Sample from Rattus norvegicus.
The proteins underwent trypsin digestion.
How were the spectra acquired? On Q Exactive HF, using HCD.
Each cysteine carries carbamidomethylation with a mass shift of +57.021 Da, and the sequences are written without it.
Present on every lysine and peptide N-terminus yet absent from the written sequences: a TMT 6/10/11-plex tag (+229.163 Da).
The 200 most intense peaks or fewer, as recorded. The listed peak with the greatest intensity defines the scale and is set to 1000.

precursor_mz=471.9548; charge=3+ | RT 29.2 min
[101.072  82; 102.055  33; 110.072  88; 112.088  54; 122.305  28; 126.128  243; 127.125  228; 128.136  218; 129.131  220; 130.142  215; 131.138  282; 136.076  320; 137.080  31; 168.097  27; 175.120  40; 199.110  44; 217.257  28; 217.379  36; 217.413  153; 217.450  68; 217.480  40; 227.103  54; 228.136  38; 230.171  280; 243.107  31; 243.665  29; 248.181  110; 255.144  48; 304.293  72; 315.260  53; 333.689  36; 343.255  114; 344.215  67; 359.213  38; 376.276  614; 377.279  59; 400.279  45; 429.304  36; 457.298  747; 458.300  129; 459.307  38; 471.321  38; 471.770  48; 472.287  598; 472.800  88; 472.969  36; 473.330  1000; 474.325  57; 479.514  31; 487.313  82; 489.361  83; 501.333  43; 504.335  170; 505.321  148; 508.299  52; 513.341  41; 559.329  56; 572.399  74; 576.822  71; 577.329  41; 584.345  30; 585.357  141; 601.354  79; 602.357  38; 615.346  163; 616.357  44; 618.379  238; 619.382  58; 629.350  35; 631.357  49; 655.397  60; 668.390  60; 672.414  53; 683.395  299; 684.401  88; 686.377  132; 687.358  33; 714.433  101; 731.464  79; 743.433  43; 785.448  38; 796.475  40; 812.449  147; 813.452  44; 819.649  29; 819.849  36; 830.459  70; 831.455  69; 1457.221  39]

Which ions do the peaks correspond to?
376.276 (y1 +K), 504.335 (y2 +Q), 618.379 (y3 +N), 731.464 (y4 +L), 343.255 (b1 +I), 457.298 (b2 +N), 683.395 (b4 +PE), 796.475 (b5 +L), 487.313 (y2-NH3), 601.354 (y3-NH3), 714.433 (y4-NH3), 315.260 (a1), 429.304 (a2), 655.397 (a4), 199.110 (internal-PE-CO), 227.103 (internal-PE), 228.136 (internal-LN), 101.072 (imm Q), 102.055 (imm E), 230.171 (cleaved tag), 126.128 (tag reporter), 127.125 (tag reporter), 128.136 (tag reporter), 129.131 (tag reporter), 130.142 (tag reporter), 131.138 (tag reporter), 377.279 (y1 13C), 458.300 (b2 13C), 459.307 (b2 13C2), 602.357 (y3-NH3 13C), 619.382 (y3 13C), 684.401 (b4 13C)

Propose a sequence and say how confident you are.
INPELNQK (0.99)

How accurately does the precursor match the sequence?
Calculation gives m/z 471.9537, hence an error of +2.3 ppm.

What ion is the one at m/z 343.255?
The ion at m/z 343.255 is b1, corresponding to the first residue (I), charge 1+.